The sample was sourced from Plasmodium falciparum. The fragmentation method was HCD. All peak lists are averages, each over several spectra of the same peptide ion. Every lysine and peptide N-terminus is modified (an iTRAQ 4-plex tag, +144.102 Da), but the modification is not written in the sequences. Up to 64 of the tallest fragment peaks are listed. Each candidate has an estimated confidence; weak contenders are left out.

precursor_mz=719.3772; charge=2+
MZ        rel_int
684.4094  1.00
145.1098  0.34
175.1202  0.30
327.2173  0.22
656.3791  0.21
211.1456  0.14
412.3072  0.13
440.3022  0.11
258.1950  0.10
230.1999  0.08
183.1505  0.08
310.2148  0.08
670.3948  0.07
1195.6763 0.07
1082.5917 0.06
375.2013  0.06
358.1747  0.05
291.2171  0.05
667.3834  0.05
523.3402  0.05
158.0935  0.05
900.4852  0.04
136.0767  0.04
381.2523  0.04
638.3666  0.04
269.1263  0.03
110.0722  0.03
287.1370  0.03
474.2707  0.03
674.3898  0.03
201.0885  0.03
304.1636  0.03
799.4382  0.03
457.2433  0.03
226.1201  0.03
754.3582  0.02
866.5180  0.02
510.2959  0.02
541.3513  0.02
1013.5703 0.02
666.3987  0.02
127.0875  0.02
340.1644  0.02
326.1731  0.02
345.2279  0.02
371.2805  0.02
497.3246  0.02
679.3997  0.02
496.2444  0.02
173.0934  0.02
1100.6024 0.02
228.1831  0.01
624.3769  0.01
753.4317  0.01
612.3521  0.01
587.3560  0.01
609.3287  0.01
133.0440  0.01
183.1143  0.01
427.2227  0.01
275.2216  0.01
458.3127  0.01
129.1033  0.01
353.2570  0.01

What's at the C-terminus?
Arginine (R)

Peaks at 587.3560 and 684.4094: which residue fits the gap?
It works out to 97.0534, which fits proline (P) (residue mass 97.0528).

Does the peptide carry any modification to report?
Yes, the peptide is modified: phosphorylation on S2.

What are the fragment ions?
y1 +R = 175.1202, y2 +E = 304.1636, y3 +A = 375.2013, y4 +V = 474.2707, y5 +L = 587.3560, y6 +P = 684.4094, y7 +D = 799.4382, y8 +T = 900.4852, y9 +L = 1013.5703, b1 +L = 258.1950, b5 = 754.3582, y1-17 = 158.0935, y2-17 = 287.1370, y3-17 = 358.1747, y4-17 = 457.2433, y6-18 = 666.3987, y6-17 = 667.3834, y10-98 = 1082.5917, b2-98 = 327.2173, b3-98 = 440.3022, b4-98 = 541.3513, b5-98 = 656.3791, b6-98 = 753.4317, b7-98 = 866.5180, a1 = 230.1999, p-98(2+) = 670.3948, internal AE-28 = 173.0934, internal PL-28 = 183.1505, internal AE = 201.0885, internal PL = 211.1456, internal PLV = 310.2148, internal DPL = 326.1731, internal PLVA = 381.2523, internal LTDP = 427.2227, internal PLVAE = 510.2959, cleaved tag = 145.1098

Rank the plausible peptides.
LS[Phospho]LTDPLVAER, high, 98%

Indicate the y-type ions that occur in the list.
y1, y2, y3, y4, y5, y6, y7, y8 and y9.